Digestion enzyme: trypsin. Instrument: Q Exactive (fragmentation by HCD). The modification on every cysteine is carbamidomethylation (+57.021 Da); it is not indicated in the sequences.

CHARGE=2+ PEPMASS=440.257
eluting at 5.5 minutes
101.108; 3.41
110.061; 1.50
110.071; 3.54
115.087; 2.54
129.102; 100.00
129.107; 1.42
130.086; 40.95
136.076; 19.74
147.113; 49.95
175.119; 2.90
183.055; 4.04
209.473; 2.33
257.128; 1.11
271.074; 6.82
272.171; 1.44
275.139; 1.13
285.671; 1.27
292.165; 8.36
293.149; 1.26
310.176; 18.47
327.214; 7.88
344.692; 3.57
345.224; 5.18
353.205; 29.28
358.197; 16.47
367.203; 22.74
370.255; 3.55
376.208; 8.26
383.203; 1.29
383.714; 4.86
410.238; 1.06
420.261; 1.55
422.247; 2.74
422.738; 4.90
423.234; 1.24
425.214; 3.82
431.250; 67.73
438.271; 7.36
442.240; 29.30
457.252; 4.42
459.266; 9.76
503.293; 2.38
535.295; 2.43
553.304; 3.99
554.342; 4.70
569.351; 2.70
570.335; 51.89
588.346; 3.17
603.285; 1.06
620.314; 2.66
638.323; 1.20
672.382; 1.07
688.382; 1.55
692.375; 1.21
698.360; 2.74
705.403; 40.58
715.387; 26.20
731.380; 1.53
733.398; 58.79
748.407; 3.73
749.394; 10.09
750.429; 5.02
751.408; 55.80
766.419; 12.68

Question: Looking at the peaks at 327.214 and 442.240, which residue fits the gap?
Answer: The gap amounts to 115.026; the matching residue is aspartate (D) at residue mass 115.027.

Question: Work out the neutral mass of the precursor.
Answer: By the relation M = (m/z − 1.00728) × 2, M is 878.499 Da.

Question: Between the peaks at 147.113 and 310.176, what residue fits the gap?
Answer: A residue mass of 163.063, that of tyrosine (Y), matches the observed gap of 163.063.

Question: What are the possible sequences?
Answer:
1. LGRDKYK	near certain

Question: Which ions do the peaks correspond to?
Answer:
- 129.102: y1-H2O
- 431.250: precursor-H2O^2+
- 733.398: b6
- 570.335: b5
- 147.113: y1
- 130.086: y1-NH3
- 705.403: a6
- 442.240: b4
- 715.387: b6-H2O
- 367.203: b6^2+
- 136.076: imm Y
- 310.176: y2
- 358.197: b6-H2O^2+
- 766.419: y6
- 749.394: y6-NH3
- 292.165: y2-H2O
- 327.214: b3
- 438.271: y3
- 383.714: y6^2+
- 457.252: int. GRDK
- 425.214: b4-NH3
- 748.407: y6-H2O
- 101.108: imm K
- 420.261: y3-H2O
- 285.671: b5^2+
- 293.149: y2-NH3
- 692.375: y5-NH3

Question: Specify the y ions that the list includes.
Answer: y1, y2, y3 and y6.

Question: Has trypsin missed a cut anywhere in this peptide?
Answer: Missed after R3 and K5; count 2.